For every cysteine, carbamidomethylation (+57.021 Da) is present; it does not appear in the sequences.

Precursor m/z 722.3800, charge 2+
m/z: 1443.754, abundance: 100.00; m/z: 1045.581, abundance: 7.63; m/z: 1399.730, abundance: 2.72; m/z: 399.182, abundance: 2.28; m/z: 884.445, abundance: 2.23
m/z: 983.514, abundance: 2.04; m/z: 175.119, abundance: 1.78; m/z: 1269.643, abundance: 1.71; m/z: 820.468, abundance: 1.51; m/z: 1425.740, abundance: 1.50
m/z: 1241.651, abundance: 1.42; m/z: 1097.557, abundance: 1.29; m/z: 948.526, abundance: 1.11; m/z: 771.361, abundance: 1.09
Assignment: (pyro)-QMRPGAFLVNTAR (prob. 0.99)
Modifications: cyclisation to pyroglutamate on the N-terminus | Calculated monoisotopic mass: 1442.7453 Da | Share of listed intensity explained: 97% | Order taken from the database: Q1-R3, G5-A6, T11-A12
What each peak is: 175.119 (y1), 399.182 (b3), 771.361 (b7), 820.468 (y7), 884.445 (b8), 948.526 (y9), 983.514 (b9), 1045.581 (y10), 1097.557 (b10), 1241.651 (a12), 1269.643 (b12), 1443.754 (prec)

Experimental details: Species in the dataset: Spodoptera frugiperda and Trichoplusia ni. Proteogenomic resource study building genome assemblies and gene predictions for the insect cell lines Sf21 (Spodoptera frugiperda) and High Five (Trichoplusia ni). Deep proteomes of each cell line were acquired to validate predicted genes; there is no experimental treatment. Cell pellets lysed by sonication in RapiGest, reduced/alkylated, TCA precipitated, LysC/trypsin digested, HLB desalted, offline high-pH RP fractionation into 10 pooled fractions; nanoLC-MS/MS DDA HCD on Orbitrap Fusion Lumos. Experimental condition: strain: High Five; material: cells; extract: tryptic peptides, high pH reversed-phase prefractionated; method: MaxQuant Andromeda peak list, HCD FTMS. Digested with trypsin. Processing: isotope clusters collapsed and converted to charge 1; other peaks left as measured.